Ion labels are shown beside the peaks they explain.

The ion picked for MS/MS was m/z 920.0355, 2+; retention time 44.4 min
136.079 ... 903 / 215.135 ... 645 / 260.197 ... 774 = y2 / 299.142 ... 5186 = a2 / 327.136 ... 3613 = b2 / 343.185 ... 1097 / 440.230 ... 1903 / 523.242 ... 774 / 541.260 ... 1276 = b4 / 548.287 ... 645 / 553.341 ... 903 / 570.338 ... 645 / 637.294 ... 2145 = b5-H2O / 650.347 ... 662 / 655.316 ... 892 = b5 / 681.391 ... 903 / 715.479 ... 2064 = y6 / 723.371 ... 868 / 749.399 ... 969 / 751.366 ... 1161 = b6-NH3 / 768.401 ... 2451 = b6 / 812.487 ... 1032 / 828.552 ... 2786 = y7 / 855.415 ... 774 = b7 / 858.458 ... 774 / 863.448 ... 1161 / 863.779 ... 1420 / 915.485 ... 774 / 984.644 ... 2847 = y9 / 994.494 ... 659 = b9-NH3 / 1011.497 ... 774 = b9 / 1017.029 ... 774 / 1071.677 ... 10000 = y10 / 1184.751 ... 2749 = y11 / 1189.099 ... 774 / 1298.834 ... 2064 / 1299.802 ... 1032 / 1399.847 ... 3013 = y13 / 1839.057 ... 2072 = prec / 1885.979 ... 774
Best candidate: YYITNISGVLTLQIIK (firm)
Modified residues: none | Chemical formula: C87H143N19O24 | Bonds covered: 9 of 15 | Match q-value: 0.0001 | Order not fixed by the main ion series: G8-V9, T11-I14, I15-K16

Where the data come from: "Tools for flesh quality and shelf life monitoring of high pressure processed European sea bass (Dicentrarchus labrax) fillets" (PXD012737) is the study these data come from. Sample organism: Dicentrarchus labrax. The sample: run type: pooled QC. The digesting enzyme was trypsin. Recorded on TripleTOF 5600.